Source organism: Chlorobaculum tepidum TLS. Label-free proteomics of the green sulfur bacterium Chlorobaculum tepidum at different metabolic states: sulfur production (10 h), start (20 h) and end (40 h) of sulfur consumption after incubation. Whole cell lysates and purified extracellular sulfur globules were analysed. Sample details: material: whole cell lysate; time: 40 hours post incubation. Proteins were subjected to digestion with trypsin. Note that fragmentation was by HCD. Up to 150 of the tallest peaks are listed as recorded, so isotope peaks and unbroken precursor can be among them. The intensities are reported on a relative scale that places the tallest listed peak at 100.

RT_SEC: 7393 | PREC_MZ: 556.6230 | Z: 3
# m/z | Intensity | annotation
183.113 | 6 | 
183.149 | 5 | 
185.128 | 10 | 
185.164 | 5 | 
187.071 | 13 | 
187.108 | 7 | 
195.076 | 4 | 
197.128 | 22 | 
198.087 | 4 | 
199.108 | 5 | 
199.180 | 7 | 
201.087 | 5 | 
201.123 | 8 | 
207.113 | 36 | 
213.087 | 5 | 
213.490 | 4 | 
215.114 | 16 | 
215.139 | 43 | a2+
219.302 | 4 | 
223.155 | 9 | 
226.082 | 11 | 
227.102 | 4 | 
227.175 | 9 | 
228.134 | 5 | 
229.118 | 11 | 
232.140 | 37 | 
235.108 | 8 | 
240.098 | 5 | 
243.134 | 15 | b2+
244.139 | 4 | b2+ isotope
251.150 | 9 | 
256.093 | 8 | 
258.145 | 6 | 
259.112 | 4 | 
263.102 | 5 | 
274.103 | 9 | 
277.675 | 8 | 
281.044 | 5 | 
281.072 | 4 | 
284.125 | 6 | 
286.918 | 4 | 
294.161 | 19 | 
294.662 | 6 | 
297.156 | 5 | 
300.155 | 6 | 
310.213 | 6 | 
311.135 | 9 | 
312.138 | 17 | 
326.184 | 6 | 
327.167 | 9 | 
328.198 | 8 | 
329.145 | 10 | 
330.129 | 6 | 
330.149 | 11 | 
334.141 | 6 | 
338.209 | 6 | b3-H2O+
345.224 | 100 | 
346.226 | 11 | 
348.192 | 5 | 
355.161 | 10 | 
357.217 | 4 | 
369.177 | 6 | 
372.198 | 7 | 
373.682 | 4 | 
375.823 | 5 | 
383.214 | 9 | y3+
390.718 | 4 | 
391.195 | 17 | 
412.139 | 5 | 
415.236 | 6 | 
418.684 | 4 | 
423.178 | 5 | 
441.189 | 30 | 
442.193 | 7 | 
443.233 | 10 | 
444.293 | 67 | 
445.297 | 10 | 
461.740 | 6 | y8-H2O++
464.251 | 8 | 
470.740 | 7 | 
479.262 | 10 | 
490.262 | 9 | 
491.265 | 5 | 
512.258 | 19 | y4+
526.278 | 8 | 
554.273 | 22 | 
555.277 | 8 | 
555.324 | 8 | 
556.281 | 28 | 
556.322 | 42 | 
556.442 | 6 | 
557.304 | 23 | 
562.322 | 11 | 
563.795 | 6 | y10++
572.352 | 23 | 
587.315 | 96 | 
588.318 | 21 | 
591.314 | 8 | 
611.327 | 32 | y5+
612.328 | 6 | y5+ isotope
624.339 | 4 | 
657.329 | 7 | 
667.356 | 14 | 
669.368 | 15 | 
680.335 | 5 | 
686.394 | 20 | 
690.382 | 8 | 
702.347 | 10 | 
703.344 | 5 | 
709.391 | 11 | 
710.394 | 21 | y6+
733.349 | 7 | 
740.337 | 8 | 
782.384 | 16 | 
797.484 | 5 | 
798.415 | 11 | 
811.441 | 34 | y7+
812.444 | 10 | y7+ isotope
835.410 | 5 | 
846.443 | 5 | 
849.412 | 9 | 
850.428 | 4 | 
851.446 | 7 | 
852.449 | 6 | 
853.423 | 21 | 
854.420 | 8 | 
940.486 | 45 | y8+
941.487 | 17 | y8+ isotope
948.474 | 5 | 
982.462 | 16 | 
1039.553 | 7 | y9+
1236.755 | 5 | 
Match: ELIADSVETVVEAHR (confidence 99%)
Modifications: none
Chemical formula: C71H118N20O26
Cleavages seen: 9 of 14
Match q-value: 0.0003
Protein match: Dihydroxy-acid dehydratase (ilvD, Q8KER4)
Precursor neutral mass: 1666.847 Da
Order not fixed by the main ion series: E1-L2, I3-D5, A13-R15